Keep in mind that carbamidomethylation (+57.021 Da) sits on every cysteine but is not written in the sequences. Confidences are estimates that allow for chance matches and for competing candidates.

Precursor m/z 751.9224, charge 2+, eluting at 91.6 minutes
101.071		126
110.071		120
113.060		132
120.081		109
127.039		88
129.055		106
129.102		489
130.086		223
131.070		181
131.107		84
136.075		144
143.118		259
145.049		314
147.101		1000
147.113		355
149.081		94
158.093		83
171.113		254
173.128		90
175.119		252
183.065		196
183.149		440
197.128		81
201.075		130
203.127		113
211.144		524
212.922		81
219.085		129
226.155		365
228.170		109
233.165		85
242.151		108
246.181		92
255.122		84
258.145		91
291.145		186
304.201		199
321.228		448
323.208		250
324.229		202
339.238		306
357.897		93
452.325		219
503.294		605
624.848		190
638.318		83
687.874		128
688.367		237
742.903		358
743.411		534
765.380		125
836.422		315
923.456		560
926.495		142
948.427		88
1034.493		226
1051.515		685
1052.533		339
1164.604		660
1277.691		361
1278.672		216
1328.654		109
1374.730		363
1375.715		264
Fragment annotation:
175.119	y_1 +R
503.294	y_4 +LQS
765.380	y_6 +FD
836.422	y_7 +A
923.456	y_8 +S
1051.515	y_9 +Q
1164.604	y_10 +L
1277.691	y_11 +L
1374.730	y_12 +P
687.874	y_12 2+
226.155	b_2 +KP
339.238	b_3 +L
452.325	b_4 +L
158.093	y_1-NH3
1034.493	y_9-NH3
321.228	b_3-H2O
742.903	parent-H2O 2+
743.411	parent-NH3 2+
183.149	int. PL-CO
211.144	int. PL
242.151	int. LQ
324.229	int. PLL
101.071	Imm-Q
120.081	Imm-F
Putative peptide: KPLLQSAFDLQSR (prob. 99%)
Modified residues: none | Calculated mass: 1501.8253 Da | Matched intensity: 52% | Backbone bonds with an ion: 9 of 12 | Protein: Uncharacterized protein (CHLRE_17g723950v5, A0A2K3CQJ3) | Organism: Chlamydomonas reinhardtii | Observed mass: 1501.830 Da | Order not shown by the fragments: F8-D9, L10-S12

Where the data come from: This sample is of Chlamydomonas reinhardtii origin. Experimental condition: strain: 21gr (CC-1690, mt+); genotype: wild type; material: cilia. Digestion enzyme: trypsin. Measured on Q Exactive HF (HCD).